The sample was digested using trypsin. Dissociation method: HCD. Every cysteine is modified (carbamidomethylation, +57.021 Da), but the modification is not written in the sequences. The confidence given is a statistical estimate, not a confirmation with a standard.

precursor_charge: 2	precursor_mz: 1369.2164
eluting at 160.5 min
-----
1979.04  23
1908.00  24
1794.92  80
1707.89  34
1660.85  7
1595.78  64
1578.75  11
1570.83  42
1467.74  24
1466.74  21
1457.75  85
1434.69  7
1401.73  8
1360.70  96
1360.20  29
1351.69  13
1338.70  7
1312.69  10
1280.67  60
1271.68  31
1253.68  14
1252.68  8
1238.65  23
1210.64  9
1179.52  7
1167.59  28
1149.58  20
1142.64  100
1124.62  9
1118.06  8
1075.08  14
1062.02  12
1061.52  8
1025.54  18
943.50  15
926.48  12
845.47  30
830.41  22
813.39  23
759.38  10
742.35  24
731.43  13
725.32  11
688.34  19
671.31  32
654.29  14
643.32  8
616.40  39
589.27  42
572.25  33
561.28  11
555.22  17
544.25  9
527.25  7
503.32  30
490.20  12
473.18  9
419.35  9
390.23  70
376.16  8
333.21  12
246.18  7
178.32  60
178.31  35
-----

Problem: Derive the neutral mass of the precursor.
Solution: 2736.418 Da. Working: subtract the proton mass 1.00728 from the m/z, then multiply by 2.

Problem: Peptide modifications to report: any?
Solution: No, there is none to report.

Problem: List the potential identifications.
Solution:
- NFGGNVVAAISHLGEEPSINDLIGSVK (confidence 0.99)

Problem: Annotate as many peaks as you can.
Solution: y2 (246.18), y3 (333.21), b4 (376.16), y4 (390.23), b5-17 (473.18), b5 (490.20), y5 (503.32), internal PSIND (527.25), a6 (561.28), b6-17 (572.25), b6 (589.27), y6 (616.40), b7-17 (671.31), b7 (688.34), y7 (731.43), b8-17 (742.35), b8 (759.38), b9-17 (813.39), b9 (830.41), y8 (845.47), b10-17 (926.48), b10 (943.50), y20^2 (1025.54), b21^2 (1061.52), b21^2+i (1062.02), y21^2 (1075.08), b22^2 (1118.06), y22^2 (1124.62), y11 (1142.64), b12-18 (1149.58), b12 (1167.59), y25^2 (1238.65), a13 (1252.68), y12-18 (1253.68), y12 (1271.68), b13 (1280.67), prec-18^2 (1360.20), prec-17^2 (1360.70), y14 (1457.75), b15 (1466.74), b15+i (1467.74), y15 (1570.83), b16-17 (1578.75), b16 (1595.78), y16 (1707.89), y17 (1794.92), y18 (1908.00), y19 (1979.04)

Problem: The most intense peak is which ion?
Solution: The peak at m/z 1142.64 is assigned to y11, which represents the last 11 residues (PSINDLIGSVK), charge 1+.